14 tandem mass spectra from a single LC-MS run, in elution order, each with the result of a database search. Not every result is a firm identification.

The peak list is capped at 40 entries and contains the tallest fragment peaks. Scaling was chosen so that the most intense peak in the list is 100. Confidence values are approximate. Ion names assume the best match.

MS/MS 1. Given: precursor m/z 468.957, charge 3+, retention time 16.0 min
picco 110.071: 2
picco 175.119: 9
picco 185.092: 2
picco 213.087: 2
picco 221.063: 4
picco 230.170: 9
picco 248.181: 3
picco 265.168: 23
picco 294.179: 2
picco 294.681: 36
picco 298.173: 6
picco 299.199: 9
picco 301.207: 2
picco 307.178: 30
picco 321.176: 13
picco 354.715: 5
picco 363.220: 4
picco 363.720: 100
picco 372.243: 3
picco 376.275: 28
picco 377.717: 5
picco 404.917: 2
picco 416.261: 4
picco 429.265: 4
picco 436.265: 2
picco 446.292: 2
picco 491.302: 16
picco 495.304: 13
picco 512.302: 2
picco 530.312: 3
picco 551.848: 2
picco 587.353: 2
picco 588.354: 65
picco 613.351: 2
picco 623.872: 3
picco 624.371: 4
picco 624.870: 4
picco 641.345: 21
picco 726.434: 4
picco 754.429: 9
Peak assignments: y1 +R (175.119) | y3 +LQ (416.261) | b5 2+ (495.304) | b6 2+ +L (551.848) | whole tag (230.170)
Matches:
  [+229.1629]-K[+229.1629]VSTDLQR (fairly high)
PTMs: a TMT 6/10/11-plex tag on the N-terminus and a TMT 6/10/11-plex tag on K1; Intensity explained: 8%; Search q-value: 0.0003

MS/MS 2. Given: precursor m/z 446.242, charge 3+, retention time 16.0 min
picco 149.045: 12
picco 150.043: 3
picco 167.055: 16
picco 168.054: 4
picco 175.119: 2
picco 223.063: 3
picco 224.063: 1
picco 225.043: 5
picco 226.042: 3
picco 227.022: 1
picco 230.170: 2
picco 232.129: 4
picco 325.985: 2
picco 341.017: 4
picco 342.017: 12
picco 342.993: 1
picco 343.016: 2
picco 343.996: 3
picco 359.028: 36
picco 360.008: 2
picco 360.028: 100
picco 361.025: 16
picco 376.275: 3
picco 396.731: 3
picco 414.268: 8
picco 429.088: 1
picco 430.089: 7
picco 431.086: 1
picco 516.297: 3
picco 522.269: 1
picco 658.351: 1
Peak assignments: y1 +R (175.119) | y4 +SM[+15.9949]L (522.269) | b3 +[+229.1629]-QSA (516.297) | y6-CH4SO (658.351) | whole tag (230.170)
Matches:
  [+229.1629]-QSAVAESM[+15.9949]LR (fairly high)
PTMs: a TMT 6/10/11-plex tag on the N-terminus and oxidation on M8; Intensity explained: 4%; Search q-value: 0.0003

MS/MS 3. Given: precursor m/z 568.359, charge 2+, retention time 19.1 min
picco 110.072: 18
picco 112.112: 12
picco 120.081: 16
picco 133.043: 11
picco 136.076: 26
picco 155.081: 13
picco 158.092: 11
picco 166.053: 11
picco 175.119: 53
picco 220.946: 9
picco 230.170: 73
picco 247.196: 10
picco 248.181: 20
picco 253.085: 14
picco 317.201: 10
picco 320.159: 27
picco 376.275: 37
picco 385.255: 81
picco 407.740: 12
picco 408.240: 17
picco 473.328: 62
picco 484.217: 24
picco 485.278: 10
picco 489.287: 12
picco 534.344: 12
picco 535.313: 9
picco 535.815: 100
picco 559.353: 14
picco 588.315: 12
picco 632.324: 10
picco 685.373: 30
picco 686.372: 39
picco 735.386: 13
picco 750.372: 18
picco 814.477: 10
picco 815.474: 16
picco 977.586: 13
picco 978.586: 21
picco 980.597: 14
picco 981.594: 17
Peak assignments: y1 +K[+229.1629] (376.275) | y3 +SA (534.344) | b1 +[+229.1629]-S (317.201) | b3 +AT (489.287) | p-H2O 2+ (559.353) | whole tag (230.170)
Matches:
  [+229.1629]-SATLSAK[+229.1629] (fairly high)
PTMs: a TMT 6/10/11-plex tag on the N-terminus and a TMT 6/10/11-plex tag on K7; Intensity explained: 17%; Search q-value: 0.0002

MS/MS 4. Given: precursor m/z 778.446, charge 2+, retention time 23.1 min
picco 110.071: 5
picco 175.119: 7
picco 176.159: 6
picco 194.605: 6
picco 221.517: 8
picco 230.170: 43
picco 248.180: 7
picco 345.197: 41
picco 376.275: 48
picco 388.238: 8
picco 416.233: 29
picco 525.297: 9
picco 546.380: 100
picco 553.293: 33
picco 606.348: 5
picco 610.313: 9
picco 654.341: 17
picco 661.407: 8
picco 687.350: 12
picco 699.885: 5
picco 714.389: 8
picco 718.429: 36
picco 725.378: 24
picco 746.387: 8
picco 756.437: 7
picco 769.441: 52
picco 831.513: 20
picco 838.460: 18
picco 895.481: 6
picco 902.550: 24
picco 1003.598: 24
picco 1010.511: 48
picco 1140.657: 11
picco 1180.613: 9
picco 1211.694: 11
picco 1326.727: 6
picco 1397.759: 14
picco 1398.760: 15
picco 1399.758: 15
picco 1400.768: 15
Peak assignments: y1 +K[+229.1629] (376.275) | y3 +GI (546.380) | y4 +D (661.407) | y5 +G (718.429) | y6 +L (831.513) | y7 +A (902.550) | y8 +T (1003.598) | y9 +H (1140.657) | y10 +A (1211.694) | y10 2+ (606.348) | b1 +[+229.1629]-D (345.197) | b2 +A (416.233) | b3 +H (553.293) | b4 +T (654.341) | b5 +A (725.378) | b6 +L (838.460) | b7 +G (895.481) | b8 +D (1010.511) | b10 +GI (1180.613) | a2 (388.238) | a3 (525.297) | p-H2O 2+ (769.441) | imm. H (110.071) | whole tag (230.170)
Matches:
  [+229.1629]-DAHTALGDGIK[+229.1629] (high)
PTMs: a TMT 6/10/11-plex tag on the N-terminus and a TMT 6/10/11-plex tag on K11; Intensity explained: 81%; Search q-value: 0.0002

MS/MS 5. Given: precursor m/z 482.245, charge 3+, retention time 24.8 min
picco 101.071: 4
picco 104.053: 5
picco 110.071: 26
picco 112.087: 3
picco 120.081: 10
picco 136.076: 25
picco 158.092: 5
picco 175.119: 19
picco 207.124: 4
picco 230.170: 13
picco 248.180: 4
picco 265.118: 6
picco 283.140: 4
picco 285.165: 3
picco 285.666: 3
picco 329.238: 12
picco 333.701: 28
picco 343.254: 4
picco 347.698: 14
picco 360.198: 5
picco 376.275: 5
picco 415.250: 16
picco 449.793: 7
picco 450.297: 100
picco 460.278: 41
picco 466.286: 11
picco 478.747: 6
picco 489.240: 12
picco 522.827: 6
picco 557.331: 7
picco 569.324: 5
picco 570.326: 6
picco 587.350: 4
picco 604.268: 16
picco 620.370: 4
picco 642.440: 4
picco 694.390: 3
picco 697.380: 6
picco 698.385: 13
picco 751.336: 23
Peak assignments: y1 +R (175.119) | y5 (604.268) | y6 +F (751.336) | b1 +[+229.1629]-V (329.238) | b2 +M (460.278) | b3 +P (557.331) | b4 +H (694.390) | b4 2+ (347.698) | y1-NH3 (158.092) | imm. M (104.053) | imm. H (110.071) | imm. R-NH3 (112.087) | imm. F (120.081) | whole tag (230.170)
Matches:
  [+229.1629]-VMPHFNEADR (high)
PTMs: a TMT 6/10/11-plex tag on the N-terminus; Intensity explained: 40%; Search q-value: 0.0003

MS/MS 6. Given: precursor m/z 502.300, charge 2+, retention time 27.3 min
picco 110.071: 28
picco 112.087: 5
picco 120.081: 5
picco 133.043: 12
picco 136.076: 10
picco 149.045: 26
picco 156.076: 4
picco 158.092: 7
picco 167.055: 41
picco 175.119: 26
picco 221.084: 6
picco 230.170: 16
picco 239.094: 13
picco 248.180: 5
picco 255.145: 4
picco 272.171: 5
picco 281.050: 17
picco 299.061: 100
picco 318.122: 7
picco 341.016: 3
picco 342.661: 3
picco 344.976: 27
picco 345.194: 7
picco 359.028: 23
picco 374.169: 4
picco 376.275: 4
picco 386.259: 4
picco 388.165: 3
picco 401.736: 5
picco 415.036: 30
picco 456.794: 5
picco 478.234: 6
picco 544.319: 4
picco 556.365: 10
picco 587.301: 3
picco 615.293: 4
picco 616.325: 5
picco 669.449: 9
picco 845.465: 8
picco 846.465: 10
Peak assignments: y1 +R (175.119) | b2 +[+229.1629]-GV (386.259) | b4 +LG (556.365) | b5 +I (669.449) | y1-NH3 (158.092) | y2-NH3 (318.122) | imm. R-NH3 (112.087) | imm. C(cam) (133.043) | whole tag (230.170)
Matches:
  [+229.1629]-GVLGIC[+57.0215]R (fairly high)
PTMs: a TMT 6/10/11-plex tag on the N-terminus and carbamidomethylation on C6; Intensity explained: 19%; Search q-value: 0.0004

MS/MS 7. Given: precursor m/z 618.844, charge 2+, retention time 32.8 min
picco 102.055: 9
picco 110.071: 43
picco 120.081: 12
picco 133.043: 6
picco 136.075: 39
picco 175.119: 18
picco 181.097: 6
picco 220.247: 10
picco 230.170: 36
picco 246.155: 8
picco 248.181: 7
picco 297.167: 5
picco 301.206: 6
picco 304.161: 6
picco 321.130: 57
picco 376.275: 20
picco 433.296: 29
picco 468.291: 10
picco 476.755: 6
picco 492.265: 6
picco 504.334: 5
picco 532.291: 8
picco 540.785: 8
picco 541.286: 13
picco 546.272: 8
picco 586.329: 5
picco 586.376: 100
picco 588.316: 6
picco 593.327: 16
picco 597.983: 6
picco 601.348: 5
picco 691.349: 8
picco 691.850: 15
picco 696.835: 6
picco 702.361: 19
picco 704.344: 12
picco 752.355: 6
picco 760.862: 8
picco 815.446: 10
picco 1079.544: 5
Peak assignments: y1 +R (175.119) | y2 +E (304.161) | y6 (752.355) | b1 +[+229.1629]-A (301.206) | imm. E (102.055) | imm. F (120.081) | whole tag (230.170)
Matches:
  [+229.1629]-ALAAFTEER (fairly high)
PTMs: a TMT 6/10/11-plex tag on the N-terminus; Intensity explained: 15%; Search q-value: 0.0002

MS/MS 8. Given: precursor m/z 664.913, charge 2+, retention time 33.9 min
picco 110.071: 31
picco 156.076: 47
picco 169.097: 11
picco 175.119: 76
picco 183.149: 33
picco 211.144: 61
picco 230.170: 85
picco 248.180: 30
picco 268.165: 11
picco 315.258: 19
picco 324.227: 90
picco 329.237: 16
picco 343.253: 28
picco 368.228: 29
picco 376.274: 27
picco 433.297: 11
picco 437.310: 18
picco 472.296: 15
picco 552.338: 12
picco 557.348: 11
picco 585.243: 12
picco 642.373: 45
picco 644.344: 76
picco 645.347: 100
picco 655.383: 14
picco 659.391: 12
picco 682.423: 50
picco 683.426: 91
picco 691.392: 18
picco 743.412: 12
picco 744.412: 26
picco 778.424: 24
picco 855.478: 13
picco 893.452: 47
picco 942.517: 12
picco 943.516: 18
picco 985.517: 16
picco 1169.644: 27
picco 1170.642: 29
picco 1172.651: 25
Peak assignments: y1 +K[+229.1629] (376.274) | y4 +GPE (659.391) | b1 +[+229.1629]-V (329.237) | b3 +VE (557.348) | y4-NH3 (642.373) | whole tag (230.170)
Matches:
  [+229.1629]-VVELGPEK[+229.1629] (fairly high)
PTMs: a TMT 6/10/11-plex tag on the N-terminus and a TMT 6/10/11-plex tag on K8; Intensity explained: 15%; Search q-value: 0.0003

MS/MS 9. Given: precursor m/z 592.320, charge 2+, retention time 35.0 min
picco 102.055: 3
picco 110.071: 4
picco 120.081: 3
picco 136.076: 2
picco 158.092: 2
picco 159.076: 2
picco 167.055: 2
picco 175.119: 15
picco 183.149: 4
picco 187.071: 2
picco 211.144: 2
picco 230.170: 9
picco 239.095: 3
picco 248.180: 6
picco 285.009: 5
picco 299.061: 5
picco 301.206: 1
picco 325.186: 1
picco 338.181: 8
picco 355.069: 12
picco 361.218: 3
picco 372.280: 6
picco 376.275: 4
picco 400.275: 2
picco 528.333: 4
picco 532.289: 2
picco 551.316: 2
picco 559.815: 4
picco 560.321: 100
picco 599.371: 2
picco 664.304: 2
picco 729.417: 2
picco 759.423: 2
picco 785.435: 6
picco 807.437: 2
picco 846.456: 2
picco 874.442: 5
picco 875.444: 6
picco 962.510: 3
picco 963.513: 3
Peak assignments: y1 +R (175.119) | y3 +SV (361.218) | y7 (807.437) | y1-NH3 (158.092) | b5-CH4SO (759.423) | b6-CH4SO (846.456) | p-CH4SO 2+ (560.321) | imm. E (102.055) | imm. F (120.081) | whole tag (230.170)
Matches:
  [+229.1629]-M[+15.9949]IFGESVR (fairly high)
PTMs: a TMT 6/10/11-plex tag on the N-terminus and oxidation on M1; Intensity explained: 56%; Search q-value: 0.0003

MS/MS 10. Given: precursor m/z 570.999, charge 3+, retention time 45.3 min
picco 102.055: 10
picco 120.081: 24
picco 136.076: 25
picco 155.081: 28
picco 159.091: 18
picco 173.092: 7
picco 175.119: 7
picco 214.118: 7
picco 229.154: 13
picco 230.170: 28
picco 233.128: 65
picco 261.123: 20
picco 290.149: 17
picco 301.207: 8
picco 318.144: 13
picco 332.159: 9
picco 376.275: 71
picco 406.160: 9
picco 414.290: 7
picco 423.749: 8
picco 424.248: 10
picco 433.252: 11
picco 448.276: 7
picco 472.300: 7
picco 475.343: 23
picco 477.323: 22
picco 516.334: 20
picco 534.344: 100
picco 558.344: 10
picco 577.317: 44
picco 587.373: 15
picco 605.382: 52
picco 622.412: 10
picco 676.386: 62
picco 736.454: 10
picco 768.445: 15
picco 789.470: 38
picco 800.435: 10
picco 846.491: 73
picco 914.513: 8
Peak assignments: y1 +K[+229.1629] (376.275) | y2 +T (477.323) | y3 +G (534.344) | y4 +A (605.382) | y5 +Y (768.445) | y6 2+ +P (433.252) | b1 +[+229.1629]-A (301.207) | b2 +F (448.276) | b3 +E (577.317) | b4 +V (676.386) | b5 +L (789.470) | b6 +G (846.491) | y3-H2O (516.334) | y4-H2O (587.373) | y6-H2O 2+ (424.248) | int. GP (155.081) | int. PY-CO (233.128) | int. PY (261.123) | int. GPY (318.144) | int. PYA (332.159) | imm. E (102.055) | imm. F (120.081) | imm. Y (136.076) | whole tag (230.170)
Matches:
  [+229.1629]-AFEVLGPYAGTK[+229.1629] (high)
PTMs: a TMT 6/10/11-plex tag on the N-terminus and a TMT 6/10/11-plex tag on K12; Intensity explained: 82%; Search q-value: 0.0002

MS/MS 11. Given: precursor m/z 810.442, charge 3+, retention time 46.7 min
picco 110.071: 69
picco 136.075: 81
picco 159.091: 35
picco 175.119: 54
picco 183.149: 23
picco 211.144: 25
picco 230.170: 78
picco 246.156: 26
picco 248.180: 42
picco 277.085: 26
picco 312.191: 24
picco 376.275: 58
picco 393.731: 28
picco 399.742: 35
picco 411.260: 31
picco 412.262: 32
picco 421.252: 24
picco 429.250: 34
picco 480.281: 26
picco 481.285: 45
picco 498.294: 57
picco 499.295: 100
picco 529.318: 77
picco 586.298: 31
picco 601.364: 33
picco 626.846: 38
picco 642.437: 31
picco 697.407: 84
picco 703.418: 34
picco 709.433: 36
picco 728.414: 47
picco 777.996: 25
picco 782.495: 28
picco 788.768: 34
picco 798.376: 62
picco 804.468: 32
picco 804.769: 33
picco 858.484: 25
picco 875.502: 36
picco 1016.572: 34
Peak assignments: y1 +K[+229.1629] (376.275) | y4 2+ +EHR (399.742) | y8 2+ (626.846) | p-NH3 3+ (804.769) | imm. H (110.071) | imm. Y (136.075) | whole tag (230.170)
Matches:
  [+229.1629]-NLVEYLTDELPDEHRK[+229.1629] (low)

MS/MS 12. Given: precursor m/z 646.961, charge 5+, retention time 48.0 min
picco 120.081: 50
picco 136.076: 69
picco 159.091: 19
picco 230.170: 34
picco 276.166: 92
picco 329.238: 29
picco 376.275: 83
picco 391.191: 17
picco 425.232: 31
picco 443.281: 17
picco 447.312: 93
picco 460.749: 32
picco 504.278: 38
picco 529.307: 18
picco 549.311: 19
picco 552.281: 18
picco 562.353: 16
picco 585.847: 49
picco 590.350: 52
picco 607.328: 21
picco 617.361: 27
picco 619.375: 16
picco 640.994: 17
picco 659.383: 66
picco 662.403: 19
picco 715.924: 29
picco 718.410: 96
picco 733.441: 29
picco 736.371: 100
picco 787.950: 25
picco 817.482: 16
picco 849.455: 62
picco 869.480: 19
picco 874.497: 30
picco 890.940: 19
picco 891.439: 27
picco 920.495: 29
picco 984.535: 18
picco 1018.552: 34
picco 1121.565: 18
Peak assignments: y1 +K[+229.1629] (376.275) | y2 +A (447.312) | y4 +SQ (662.403) | y5 +A (733.441) | b4 2+ (443.281) | b6 2+ +DG (529.307) | b7 2+ +L (585.847) | b8 2+ +F (659.383) | b9 2+ +I (715.924) | b11 2+ +SG (787.950) | b12 2+ +Y (869.480) | imm. F (120.081) | imm. Y (136.076) | whole tag (230.170)
Matches:
  [+229.1629]-SK[+229.1629]NPDGLFISGYYNEGALIASQAK[+229.1629] (fairly high)
PTMs: a TMT 6/10/11-plex tag on the N-terminus, a TMT 6/10/11-plex tag on K2 and a TMT 6/10/11-plex tag on K24; Intensity explained: 40%; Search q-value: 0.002

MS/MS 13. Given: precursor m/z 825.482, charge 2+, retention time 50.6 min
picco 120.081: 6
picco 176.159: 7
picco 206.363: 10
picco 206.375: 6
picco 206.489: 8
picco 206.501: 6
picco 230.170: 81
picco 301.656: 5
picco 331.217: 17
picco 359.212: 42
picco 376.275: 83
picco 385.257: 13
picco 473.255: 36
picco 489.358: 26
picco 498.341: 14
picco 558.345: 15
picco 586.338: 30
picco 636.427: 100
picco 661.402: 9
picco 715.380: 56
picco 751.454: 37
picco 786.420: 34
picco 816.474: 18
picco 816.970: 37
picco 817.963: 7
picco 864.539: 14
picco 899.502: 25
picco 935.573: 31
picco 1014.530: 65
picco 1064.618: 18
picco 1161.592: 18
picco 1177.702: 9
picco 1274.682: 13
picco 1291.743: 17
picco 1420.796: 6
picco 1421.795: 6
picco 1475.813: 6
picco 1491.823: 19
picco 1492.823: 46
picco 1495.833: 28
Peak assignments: y1 +K[+229.1629] (376.275) | y2 +L (489.358) | y3 +F (636.427) | y4 +D (751.454) | y5 +I (864.539) | y6 +A (935.573) | y7 +E (1064.618) | y8 +L (1177.702) | y9 +N (1291.743) | b1 +[+229.1629]-E (359.212) | b2 +N (473.255) | b3 +L (586.338) | b4 +E (715.380) | b5 +A (786.420) | b6 +I (899.502) | b7 +D (1014.530) | b8 +F (1161.592) | b9 +L (1274.682) | a1 (331.217) | a3 (558.345) | p-H2O 2+ (816.474) | p-NH3 2+ (816.970) | imm. F (120.081) | whole tag (230.170)
Matches:
  [+229.1629]-ENLEAIDFLK[+229.1629] (high)
PTMs: a TMT 6/10/11-plex tag on the N-terminus and a TMT 6/10/11-plex tag on K10; Intensity explained: 81%; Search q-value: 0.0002

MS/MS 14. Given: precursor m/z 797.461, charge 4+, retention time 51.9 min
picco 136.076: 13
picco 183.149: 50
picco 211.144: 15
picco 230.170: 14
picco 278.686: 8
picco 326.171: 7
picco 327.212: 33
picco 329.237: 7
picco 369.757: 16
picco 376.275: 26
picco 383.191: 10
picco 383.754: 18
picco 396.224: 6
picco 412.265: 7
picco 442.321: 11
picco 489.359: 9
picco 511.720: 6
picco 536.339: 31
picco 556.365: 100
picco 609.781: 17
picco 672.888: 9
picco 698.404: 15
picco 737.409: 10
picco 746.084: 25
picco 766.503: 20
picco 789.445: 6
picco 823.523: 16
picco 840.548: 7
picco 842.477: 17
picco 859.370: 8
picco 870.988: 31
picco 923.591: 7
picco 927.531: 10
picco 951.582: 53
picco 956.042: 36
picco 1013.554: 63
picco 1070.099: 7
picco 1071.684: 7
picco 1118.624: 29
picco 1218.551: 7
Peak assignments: y1 +K[+229.1629] (376.275) | y2 +L (489.359) | y7 2+ (536.339) | y10 2+ +ASD (672.888) | y11 2+ +E (737.409) | y13 2+ +PI (842.477) | y14 2+ +G (870.988) | y15 2+ +L (927.531) | y16 2+ +G (956.042) | y17 2+ +D (1013.554) | y18 2+ +I (1070.099) | y19 2+ +P (1118.624) | y19 3+ (746.084) | b1 +[+229.1629]-V (329.237) | b2 +I (442.321) | b3 +N (556.365) | b5 +PL (766.503) | b6 +G (823.523) | b7 +Q (951.582) | a7 (923.591) | int. PL-CO (183.149) | int. PL (211.144) | int. PID (326.171) | int. PIDG (383.191) | int. PLGQ (396.224) | whole tag (230.170)
Matches:
  [+229.1629]-VINPLGQPIDGLGPIEASDTRPVELK[+229.1629] (high)
PTMs: a TMT 6/10/11-plex tag on the N-terminus and a TMT 6/10/11-plex tag on K26; Intensity explained: 79%; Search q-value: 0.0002

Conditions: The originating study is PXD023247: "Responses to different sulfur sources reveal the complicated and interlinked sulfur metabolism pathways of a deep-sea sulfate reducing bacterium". The sample under study is from Oceanidesulfovibrio marinus. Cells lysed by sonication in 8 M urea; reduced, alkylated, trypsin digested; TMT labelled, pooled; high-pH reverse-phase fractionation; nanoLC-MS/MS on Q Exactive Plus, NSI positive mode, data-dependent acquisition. Enzymatic digestion was performed using trypsin. Fragment spectra were generated by HCD and measured on Q Exactive Plus.